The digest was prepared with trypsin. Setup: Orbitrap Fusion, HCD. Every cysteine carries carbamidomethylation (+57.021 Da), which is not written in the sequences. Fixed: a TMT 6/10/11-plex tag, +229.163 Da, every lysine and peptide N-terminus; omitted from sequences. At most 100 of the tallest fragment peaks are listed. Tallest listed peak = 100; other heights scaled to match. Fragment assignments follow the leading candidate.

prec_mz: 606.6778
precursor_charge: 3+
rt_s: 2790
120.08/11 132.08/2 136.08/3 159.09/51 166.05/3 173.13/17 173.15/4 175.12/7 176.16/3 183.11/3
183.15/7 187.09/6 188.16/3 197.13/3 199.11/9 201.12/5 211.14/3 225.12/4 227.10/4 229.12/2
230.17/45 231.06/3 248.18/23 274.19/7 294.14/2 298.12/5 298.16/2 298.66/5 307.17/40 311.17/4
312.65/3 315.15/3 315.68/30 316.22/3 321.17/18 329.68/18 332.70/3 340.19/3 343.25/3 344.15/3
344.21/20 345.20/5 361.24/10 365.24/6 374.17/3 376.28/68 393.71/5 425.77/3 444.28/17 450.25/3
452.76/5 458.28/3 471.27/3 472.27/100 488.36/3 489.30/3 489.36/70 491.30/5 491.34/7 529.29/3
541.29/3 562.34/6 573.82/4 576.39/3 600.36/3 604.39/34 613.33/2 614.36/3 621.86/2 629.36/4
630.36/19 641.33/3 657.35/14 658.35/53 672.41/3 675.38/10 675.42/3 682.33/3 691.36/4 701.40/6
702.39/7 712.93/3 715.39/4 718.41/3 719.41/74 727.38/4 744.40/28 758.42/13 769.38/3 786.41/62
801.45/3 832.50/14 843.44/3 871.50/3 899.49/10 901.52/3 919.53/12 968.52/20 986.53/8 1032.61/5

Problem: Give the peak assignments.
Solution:
- 376.28: y1 +K
- 489.36: y2 +L
- 604.39: y3 +D
- 719.41: y4 +D
- 832.50: y5 +L
- 919.53: y6 +S
- 1032.61: y7 +L
- 344.21: b1 +N
- 472.27: b2 +Q
- 658.35: b3 +W
- 786.41: b4 +Q
- 899.49: b5 +L
- 986.53: b6 +S
- 701.40: y4-18
- 702.39: y4-17
- 901.52: y6-18
- 641.33: b3-17
- 769.38: b4-17
- 968.52: b6-18
- 316.22: a1
- 444.28: a2
- 630.36: a3
- 758.42: a4
- 871.50: a5
- 173.13: int. LS-28
- 183.11: int. LS-18
- 201.12: int. LS
- 229.12: int. LD
- 231.06: int. DD
- 315.15: int. QW
- 344.15: int. LDD
- 159.09: imm W
- 230.17: tag ion

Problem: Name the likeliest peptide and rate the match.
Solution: NQWQLSLDDLK
Estimated confidence: 0.99

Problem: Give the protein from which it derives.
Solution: 2',3'-cyclic-nucleotide 3'-phosphodiesterase (Cnp, P13233), residues 164 to 174.

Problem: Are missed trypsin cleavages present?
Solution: No.